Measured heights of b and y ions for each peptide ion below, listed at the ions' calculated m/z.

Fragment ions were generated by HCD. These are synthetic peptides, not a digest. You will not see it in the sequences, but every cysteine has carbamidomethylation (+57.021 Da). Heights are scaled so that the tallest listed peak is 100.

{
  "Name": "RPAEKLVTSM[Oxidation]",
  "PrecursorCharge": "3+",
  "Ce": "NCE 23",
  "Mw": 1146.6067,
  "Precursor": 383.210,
  "data": [[166.053,100,"y1"],[253.085,41,"y2"],[254.161,7,"b2"],[325.198,9,"b3"],[348.214,14,"b6^2+"],[354.133,25,"y3"],[397.748,53,"b7^2+"],[448.272,33,"b8^2+"],[453.201,4,"y4"],[454.241,24,"b4"],[491.788,58,"b9^2+"],[582.336,19,"b5"],[695.420,7,"b6"]]
}

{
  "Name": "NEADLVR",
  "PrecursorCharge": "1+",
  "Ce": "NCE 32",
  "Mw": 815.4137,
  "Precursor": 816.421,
  "data": [[175.119,58,"y1"],[244.093,24,"b2"],[274.187,6,"y2"],[315.130,9,"b3"],[387.271,100,"y3"],[430.157,48,"b4"],[543.241,17,"b5"],[573.336,50,"y5"]]
}

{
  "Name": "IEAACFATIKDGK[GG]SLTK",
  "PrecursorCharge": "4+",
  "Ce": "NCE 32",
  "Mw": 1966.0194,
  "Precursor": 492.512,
  "data": [[147.113,71,"y1"],[243.134,100,"b2"],[248.160,63,"y2"],[314.171,48,"b3"],[345.711,7,"y5^2+"],[361.245,14,"y3"],[385.208,46,"b4"],[402.235,41,"y10^3+"],[448.277,31,"y4"],[495.783,97,"y8^2+"],[545.239,62,"b5"],[552.325,39,"y9^2+"],[602.848,90,"y10^2+"],[638.367,68,"y11^2+"],[690.414,37,"y5"],[692.307,16,"b6"],[711.901,28,"y12^2+"],[791.917,14,"y13^2+"],[827.435,12,"y14^2+"],[862.463,74,"y7"],[990.558,61,"y8"],[1103.642,11,"y9"]]
}

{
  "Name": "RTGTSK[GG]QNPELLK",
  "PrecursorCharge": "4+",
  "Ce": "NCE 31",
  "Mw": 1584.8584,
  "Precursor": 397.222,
  "data": [[147.113,74,"y1"],[187.144,13,"y3^2+"],[258.156,11,"b2"],[260.197,40,"y2"],[300.192,100,"y5^2+"],[315.178,41,"b3"],[373.201,8,"b6^2+"],[373.281,52,"y3"],[416.225,36,"b4"],[437.230,20,"b7^2+"],[494.252,14,"b8^2+"],[502.324,16,"y4"],[503.257,31,"b5"],[542.778,6,"b9^2+"],[599.376,66,"y5"],[713.419,5,"y6"],[745.395,11,"b6"],[873.454,8,"b7"]]
}

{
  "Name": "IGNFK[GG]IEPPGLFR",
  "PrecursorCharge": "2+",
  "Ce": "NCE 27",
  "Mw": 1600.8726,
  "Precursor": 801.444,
  "data": [[175.119,4,"y1"],[285.156,9,"b3"],[322.187,4,"y2"],[408.224,2,"y7^2+"],[432.224,5,"b4"],[435.271,2,"y3"],[492.293,1,"y4"],[585.835,6,"y9^2+"],[589.346,7,"y5"],[659.369,12,"y10^2+"],[674.362,27,"b5"],[686.398,100,"y6"],[716.391,7,"y11^2+"],[744.902,17,"y12^2+"],[787.446,19,"b6"],[815.441,48,"y7"],[916.489,31,"b7"],[928.525,52,"y8"],[1013.541,2,"b8"],[1167.616,1,"b10"],[1170.663,17,"y9"],[1280.700,1,"b11"],[1317.731,3,"y10"],[1427.768,1,"b12"]]
}